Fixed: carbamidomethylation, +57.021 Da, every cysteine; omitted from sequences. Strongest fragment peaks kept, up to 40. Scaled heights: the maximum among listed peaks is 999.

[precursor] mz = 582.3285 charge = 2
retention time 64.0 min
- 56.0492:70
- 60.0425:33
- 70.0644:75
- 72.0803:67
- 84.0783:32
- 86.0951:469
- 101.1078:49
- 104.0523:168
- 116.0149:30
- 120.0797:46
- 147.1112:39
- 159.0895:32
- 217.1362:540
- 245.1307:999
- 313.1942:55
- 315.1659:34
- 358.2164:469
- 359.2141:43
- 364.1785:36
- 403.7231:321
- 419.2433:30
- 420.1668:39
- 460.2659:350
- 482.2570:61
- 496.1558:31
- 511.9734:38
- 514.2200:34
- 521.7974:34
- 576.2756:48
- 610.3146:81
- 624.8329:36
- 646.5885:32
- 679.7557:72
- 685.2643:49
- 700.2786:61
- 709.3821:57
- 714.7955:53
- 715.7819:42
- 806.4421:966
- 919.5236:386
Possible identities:
1) MILPVGASTFK | near certain, 99%
PTMs: none
Chemical formula: C54H90N12O14S
Calculated monoisotopic mass: 1162.6420 Da
Explained intensity: 85%
Source protein: phosphopyruvate hydratase (L484_003561, W9RDF9)
Protein positions: 174-184
Measured neutral mass: 1162.642 Da
Order not shown by the fragments: M1-I2, G6-A7, S8-F10
Marked peaks:
- 56.0492:70 <?>
- 60.0425:33 <?>
- 70.0644:75 <P immonium>
- 72.0803:67 <V immonium>
- 84.0783:32 <?>
- 86.0951:469 <L/I immonium>
- 101.1078:49 <K immonium>
- 104.0523:168 <M immonium>
- 116.0149:30 <?>
- 120.0797:46 <F immonium>
- 147.1112:39 <y1>
- 159.0895:32 <?>
- 217.1362:540 <a2>
- 245.1307:999 <b2>
- 313.1942:55 <?>
- 315.1659:34 <internal-VGAS>
- 358.2164:469 <b3>
- 359.2141:43 <?>
- 364.1785:36 <?>
- 403.7231:321 <y8^2>
- 419.2433:30 <?>
- 420.1668:39 <?>
- 460.2659:350 <y9^2>
- 482.2570:61 <y4>
- 496.1558:31 <?>
- 511.9734:38 <?>
- 514.2200:34 <?>
- 521.7974:34 <?>
- 576.2756:48 <?>
- 610.3146:81 <y6>
- 624.8329:36 <?>
- 646.5885:32 <?>
- 679.7557:72 <?>
- 685.2643:49 <?>
- 700.2786:61 <?>
- 709.3821:57 <y7>
- 714.7955:53 <?>
- 715.7819:42 <?>
- 806.4421:966 <y8>
- 919.5236:386 <y9>

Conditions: The sample is from Morus alba. Recorded for this sample: material: suspension culture cells; extract: total protein, phenol extraction, tryptic digest. Enzyme: trypsin. Instrument: 6550 iFunnel Q-TOF LC/MS, CID.